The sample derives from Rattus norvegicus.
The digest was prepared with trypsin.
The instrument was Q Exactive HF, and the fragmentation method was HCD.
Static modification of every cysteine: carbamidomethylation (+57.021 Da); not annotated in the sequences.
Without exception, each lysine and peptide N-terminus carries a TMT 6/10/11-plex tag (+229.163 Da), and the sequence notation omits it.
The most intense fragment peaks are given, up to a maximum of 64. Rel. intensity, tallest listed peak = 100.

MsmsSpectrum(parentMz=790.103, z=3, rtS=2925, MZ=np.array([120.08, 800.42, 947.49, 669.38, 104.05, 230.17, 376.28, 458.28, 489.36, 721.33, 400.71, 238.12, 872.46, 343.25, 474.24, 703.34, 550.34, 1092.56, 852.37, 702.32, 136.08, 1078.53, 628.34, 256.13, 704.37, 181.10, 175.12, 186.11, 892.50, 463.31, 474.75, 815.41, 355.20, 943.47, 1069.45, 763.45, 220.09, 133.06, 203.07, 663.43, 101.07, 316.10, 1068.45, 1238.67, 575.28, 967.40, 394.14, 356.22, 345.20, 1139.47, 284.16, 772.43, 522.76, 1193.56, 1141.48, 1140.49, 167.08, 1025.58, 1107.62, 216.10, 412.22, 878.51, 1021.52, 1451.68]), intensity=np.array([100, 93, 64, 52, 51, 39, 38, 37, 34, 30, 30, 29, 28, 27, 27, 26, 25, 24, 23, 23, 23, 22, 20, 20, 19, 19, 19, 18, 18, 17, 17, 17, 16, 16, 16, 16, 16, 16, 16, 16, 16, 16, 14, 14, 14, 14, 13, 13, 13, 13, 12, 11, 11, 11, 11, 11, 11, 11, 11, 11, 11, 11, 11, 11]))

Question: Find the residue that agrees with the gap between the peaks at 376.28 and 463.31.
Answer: The match is serine (S): gap 87.03, residue mass 87.03.

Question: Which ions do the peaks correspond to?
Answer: 376.28 is y1 +K, 463.31 is y2 +S, 550.34 is y3 +S, 663.43 is y4 +L, 878.51 is y6 +NT, 1025.58 is y7 +F, 345.20 is b1 +D, 702.32 is b5, 815.41 is b6 +I, 943.47 is b7 +Q, 1107.62 is y8-NH3, 101.07 is Q immonium, 120.08 is F immonium, 230.17 is cleaved tag

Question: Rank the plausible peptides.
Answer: DNAGDIQTLSVFNTLSSK, high, 90%